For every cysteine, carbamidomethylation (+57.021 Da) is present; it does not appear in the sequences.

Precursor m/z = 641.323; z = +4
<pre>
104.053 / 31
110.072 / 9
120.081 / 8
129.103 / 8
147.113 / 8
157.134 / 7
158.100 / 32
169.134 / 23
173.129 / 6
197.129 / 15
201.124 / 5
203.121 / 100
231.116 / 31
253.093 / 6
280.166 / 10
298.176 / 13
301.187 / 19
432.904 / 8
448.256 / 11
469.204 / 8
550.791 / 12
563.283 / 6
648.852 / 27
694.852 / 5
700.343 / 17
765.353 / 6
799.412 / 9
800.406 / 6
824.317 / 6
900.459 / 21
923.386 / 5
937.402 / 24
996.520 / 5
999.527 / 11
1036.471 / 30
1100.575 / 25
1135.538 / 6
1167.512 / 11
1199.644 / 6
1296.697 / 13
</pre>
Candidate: MVLEAHDAQGDVPVTVTVHDFPGK
Probability correct: 99%
Source protein: Complement C3 (C3, P01024) | Organism: Homo sapiens
Peak annotations: 203.121 a2 | 104.053 immonium M | 231.116 b2 | 648.852 y12 2+ | 1100.575 y10 | 169.134 internal VP-CO | 900.459 y8 | 301.187 y3 | 700.343 y6 | 197.129 internal VP | 1296.697 y12 | 298.176 internal PVT | 550.791 y10 2+ | 448.256 y4 | 1167.512 b11 | 999.527 y9 | 280.166 internal PVT-H2O | 110.072 immonium H | 799.412 y7 | 120.081 immonium F | 129.103 y1-H2O | 432.904 y12 3+ | 147.113 y1 | 1199.644 y11 | 173.129 internal VT-CO | 253.093 internal HD | 563.283 y5 | 201.124 internal VT

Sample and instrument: The sample was taken from Homo sapiens. Sample details: material: blood plasma. These are HCD spectra.